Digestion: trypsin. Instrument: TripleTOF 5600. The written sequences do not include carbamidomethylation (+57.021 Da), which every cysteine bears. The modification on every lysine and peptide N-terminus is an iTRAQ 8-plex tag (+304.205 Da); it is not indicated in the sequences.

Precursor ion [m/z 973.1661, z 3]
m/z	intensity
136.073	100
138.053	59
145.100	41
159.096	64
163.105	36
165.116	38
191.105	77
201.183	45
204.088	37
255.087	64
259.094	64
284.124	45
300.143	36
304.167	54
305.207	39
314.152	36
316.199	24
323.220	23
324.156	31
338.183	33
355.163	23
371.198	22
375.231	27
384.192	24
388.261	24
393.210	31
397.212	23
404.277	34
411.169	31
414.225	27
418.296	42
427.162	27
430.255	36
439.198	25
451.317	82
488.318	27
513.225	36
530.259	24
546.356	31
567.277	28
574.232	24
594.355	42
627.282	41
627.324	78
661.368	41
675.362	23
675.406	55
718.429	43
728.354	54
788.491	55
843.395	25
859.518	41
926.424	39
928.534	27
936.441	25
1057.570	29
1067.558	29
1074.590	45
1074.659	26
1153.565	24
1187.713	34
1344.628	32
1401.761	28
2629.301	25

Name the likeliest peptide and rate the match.
1) LQELASQLVDLWNLM[Oxidation]DTPPEER (almost certain)

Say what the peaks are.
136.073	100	?
138.053	59	?
145.100	41	?
159.096	64	?
163.105	36	?
165.116	38	?
191.105	77	?
201.183	45	?
204.088	37	?
255.087	64	?
259.094	64	?
284.124	45	?
300.143	36	?
304.167	54	y2
305.207	39	?
314.152	36	?
316.199	24	?
323.220	23	?
324.156	31	internal-PPE
338.183	33	?
355.163	23	?
371.198	22	?
375.231	27	?
384.192	24	?
388.261	24	?
393.210	31	?
397.212	23	?
404.277	34	?
411.169	31	?
414.225	27	?
418.296	42	b1
427.162	27	?
430.255	36	?
439.198	25	?
451.317	82	?
488.318	27	?
513.225	36	y4-NH3
530.259	24	y4
546.356	31	b2
567.277	28	?
574.232	24	?
594.355	42	?
627.282	41	?
627.324	78	?
661.368	41	?
675.362	23	?
675.406	55	b3
718.429	43	?
728.354	54	y6
788.491	55	b4
843.395	25	y7
859.518	41	b5
926.424	39	y8-CH4SO
928.534	27	b6-H2O
936.441	25	?
1057.570	29	b7-NH3
1067.558	29	?
1074.590	45	b7
1074.659	26	?
1153.565	24	?
1187.713	34	b8
1344.628	32	?
1401.761	28	b10
2629.301	25	?

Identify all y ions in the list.
y2, y4, y6 and y7.

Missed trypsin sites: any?
No.